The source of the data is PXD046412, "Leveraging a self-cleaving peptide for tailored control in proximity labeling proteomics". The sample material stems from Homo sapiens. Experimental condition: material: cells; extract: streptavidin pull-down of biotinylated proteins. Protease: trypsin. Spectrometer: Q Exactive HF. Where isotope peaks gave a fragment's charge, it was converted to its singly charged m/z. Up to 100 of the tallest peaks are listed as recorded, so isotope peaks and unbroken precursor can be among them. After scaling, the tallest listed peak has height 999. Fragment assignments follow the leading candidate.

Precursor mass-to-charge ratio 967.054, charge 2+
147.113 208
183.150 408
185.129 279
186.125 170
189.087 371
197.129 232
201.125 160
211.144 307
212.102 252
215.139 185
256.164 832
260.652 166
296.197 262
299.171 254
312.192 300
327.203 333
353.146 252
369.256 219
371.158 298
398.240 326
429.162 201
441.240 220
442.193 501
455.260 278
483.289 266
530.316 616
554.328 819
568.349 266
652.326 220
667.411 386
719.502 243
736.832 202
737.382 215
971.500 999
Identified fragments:
y5: 530.316
y10: 971.500
b2 +AI: 185.129
b3 +A: 256.164
b7: 568.349
b8 +V: 667.411
y2-H2O: 201.125
int(VPV): 296.197
int(AAGV): 299.171
int(PIT): 312.192
int(AIAA): 327.203
int(PGTDA): 442.193
Call: AIAIAAGVPVVPGTDAPITSL
Certainty: highly likely, 90%
Formula: C88H149N21O27; Matched intensity: 46%; Precursor neutral mass: 1932.093 Da; Specificity: one end was not made by the enzyme; Residues whose order the peaks leave open: A1-I2, I4-G7, P9-V11, P12-A16, P17-L21